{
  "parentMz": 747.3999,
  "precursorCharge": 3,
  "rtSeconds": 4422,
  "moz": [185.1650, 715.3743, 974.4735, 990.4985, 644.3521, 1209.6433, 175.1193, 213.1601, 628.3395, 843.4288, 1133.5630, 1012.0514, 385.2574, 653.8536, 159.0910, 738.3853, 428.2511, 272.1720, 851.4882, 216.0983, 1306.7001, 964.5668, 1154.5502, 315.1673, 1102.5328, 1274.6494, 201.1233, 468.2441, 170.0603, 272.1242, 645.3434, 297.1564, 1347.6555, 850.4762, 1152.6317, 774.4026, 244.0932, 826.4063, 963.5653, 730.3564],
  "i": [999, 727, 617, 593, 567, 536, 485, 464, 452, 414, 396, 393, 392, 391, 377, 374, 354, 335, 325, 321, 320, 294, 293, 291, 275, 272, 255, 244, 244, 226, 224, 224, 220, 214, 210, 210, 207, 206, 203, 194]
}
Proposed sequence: VSQIIGPVVDVE(me)FQSGADLPR
Estimated probability: 0.90
PTMs: methylation on E12
Calculated mass: 2239.1848 Da
Precursor error: -3.1 ppm
Share of listed intensity explained: 39%
Backbone bonds with an ion: 11 of 20
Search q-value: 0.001
Precursor neutral mass: 2239.178 Da
Fragment annotation:
  175.1193 y1
  272.1720 y2
  385.2574 y3
  628.3395 y6
  715.3743 y7
  843.4288 y8
  990.4985 y9
  1133.5630 y10
  1347.6555 y12
  315.1673 b3
  428.2511 b4
  826.4063 y8-NH3
  297.1564 b3-H2O
  216.0983 internal-SGA
  244.0932 internal-GAD

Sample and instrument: Species of origin: Maribacter sp. MAR_2009_72. Sample conditions: strain: MAR_2009_72 (DSM 29384); material: cells; medium: HaHa_100V with 0.3 g/L casamino acids; treatment: galactose; dose: 2 g/L; time: harvest at OD600 0.25. Digestion of the proteins employed trypsin. MS instrument: Q Exactive HF | fragmentation: HCD.